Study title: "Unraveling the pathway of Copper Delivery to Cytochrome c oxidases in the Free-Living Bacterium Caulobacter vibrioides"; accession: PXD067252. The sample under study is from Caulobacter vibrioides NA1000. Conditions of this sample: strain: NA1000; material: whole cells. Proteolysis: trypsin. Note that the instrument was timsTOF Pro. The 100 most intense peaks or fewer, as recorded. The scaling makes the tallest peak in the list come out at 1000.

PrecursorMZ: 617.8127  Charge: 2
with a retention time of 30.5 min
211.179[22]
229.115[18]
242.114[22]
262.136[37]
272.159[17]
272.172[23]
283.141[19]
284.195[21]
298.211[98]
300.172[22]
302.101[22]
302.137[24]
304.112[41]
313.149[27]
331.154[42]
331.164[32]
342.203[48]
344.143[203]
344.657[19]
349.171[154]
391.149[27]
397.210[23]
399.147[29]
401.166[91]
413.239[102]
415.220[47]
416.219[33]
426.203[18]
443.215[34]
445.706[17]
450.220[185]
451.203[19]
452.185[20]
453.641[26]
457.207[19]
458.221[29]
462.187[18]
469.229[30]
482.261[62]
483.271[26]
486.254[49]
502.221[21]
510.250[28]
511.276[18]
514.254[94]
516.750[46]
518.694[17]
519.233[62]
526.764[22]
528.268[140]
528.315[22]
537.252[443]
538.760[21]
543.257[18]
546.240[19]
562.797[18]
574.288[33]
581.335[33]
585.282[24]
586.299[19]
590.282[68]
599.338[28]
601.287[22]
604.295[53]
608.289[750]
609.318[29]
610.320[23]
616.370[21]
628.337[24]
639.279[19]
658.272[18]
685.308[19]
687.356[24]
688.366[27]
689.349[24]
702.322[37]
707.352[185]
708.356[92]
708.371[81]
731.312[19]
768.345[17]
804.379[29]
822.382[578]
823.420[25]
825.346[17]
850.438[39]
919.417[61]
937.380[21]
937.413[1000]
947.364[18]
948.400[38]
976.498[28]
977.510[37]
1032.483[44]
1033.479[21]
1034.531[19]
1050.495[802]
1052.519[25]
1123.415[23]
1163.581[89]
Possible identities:
1. ALLDDVASTSDK [0.99]
PTMs: none
Formula: C51H87N13O22
Intensity explained: 74%
Bonds covered: 10 of 11
From protein: Thioredoxin reductase (CCNA_03013, A0A0H3CAI8)
Protein's organism: Caulobacter vibrioides
Identified fragments: 262.14 (y2), 298.21 (b3), 304.11 (int TSD), 331.16 (y3-H2O), 342.20 (int LLD), 344.14 (int LDD), 349.17 (y3), 391.15 (int STSD), 401.17 (int DDVA), 413.24 (b4), 443.22 (int LDDV), 450.22 (y4), 510.25 (b5-H2O), 516.75 (y10-H2O(2+)), 528.27 (b5), 537.25 (y5), 590.28 (y6-H2O), 608.29 (y6), 609.32 (b6-H2O), 610.32 (b6-H2O+i), 689.35 (y7-H2O), 707.35 (y7), 708.36 (y7+i), 804.38 (y8-H2O), 822.38 (y8), 937.41 (y9), 1032.48 (y10-H2O), 1033.48 (y10-H2O+i), 1050.50 (y10), 1163.58 (y11)